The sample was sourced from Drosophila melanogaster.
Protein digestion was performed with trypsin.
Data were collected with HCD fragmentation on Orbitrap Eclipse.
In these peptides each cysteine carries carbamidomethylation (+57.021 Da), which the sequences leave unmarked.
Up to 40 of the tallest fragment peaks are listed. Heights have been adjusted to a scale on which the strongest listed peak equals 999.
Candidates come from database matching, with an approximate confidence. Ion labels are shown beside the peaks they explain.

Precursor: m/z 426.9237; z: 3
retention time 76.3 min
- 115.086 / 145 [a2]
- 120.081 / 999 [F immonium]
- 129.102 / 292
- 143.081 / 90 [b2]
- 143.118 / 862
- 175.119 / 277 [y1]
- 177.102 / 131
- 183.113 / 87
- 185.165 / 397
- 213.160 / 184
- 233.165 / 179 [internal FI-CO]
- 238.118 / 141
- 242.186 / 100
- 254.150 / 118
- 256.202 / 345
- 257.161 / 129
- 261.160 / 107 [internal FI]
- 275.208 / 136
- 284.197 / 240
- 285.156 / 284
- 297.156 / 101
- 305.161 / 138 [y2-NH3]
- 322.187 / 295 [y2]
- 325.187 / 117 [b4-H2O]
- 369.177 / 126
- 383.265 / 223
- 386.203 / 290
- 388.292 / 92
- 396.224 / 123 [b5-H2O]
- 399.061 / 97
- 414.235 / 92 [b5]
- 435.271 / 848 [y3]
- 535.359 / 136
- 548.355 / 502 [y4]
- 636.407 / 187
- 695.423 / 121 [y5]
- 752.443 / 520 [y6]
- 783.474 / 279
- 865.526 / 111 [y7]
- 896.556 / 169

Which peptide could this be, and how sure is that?
AAVTAIGFILFR - 0.99

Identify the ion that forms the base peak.
m/z 120.081 is F immonium: the immonium ion of phenylalanine.

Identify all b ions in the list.
b2 and b5.

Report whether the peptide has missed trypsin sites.
No.

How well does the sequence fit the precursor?
Against the calculated m/z of 426.9238, the error is -0.3 ppm.